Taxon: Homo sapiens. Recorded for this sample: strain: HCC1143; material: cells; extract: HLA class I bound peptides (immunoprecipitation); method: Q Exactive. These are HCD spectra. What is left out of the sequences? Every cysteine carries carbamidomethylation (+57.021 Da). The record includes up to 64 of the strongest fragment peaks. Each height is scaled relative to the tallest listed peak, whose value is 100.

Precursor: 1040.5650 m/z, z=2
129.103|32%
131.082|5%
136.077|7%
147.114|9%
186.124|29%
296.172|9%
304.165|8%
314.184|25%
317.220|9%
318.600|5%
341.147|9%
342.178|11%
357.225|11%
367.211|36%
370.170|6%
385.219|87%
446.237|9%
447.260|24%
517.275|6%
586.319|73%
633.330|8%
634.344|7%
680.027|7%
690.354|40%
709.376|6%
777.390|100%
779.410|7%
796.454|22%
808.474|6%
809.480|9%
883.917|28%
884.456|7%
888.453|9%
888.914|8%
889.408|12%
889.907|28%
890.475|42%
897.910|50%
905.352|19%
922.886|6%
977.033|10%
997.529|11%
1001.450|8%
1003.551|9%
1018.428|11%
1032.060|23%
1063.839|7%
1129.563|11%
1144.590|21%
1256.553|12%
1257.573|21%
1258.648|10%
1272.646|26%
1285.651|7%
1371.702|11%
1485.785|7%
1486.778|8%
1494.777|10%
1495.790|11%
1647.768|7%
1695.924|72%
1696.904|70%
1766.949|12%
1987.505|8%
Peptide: GAGKAPLNVQFNSPLPGDAVK - very strong
Mods: none | Elemental formula: C93H150N26O28 | Calculated monoisotopic mass: 2079.1113 Da | Bond coverage: 11 of 20 | Protein: Filamin-B (FLNB, O75369)
Fragment annotation: 129.103 -> y1-18 | 147.114 -> y1 | 296.172 -> b4-18 | 314.184 -> b4 | 317.220 -> y3 | 341.147 -> int. PGDA | 342.178 -> int. NVQ | 357.225 -> a5 | 367.211 -> b5-18 | 385.219 -> b5 | 586.319 -> y6 | 796.454 -> y8 | 808.474 -> b9 | 997.529 -> y10 | 1003.551 -> y20-17(2+) | 1032.060 -> prec-17(2+) | 1144.590 -> y11 | 1272.646 -> y12 | 1371.702 -> y13 | 1485.785 -> y14 | 1486.778 -> y14 M+1 | 1494.777 -> b15 | 1495.790 -> b15 M+1 | 1695.924 -> y16 | 1766.949 -> y17